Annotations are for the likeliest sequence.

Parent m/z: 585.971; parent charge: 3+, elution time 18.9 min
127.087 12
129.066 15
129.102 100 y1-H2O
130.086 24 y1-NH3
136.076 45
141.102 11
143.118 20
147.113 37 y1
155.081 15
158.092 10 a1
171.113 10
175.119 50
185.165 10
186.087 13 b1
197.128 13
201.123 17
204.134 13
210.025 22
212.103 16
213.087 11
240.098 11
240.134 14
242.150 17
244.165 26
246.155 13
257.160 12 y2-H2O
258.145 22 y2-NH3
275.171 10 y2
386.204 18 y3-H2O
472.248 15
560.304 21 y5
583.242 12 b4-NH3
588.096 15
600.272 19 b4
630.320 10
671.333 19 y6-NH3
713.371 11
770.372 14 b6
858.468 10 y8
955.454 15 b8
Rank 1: [Carbamidomethyl]-QREELGQGLQGVEQK [tentative, 55%]; alternatively QRE[Carbamidomethyl]ELGQGLQGVEQK [doubtful, 15%]; alternatively QREE[Carbamidomethyl]LGQGLQGVEQK [doubtful, 15%]
Localization is not certain.
Source protein: Cytoskeleton-associated protein 4 (CKAP4, Q07065)

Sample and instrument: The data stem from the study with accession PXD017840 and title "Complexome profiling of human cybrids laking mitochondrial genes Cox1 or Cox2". Biological source: Homo sapiens. The sample: run type: fraction series; strain: 143B osteosarcoma-derived cybrid; genotype: lacking mitochondrial MT-CO2 (Cox2); extract: blue-native gel slice, in-gel tryptic digest; fraction: 30. Proteins were digested with trypsin. Mass spectrometer: Q Exactive. Fragmentation method: HCD.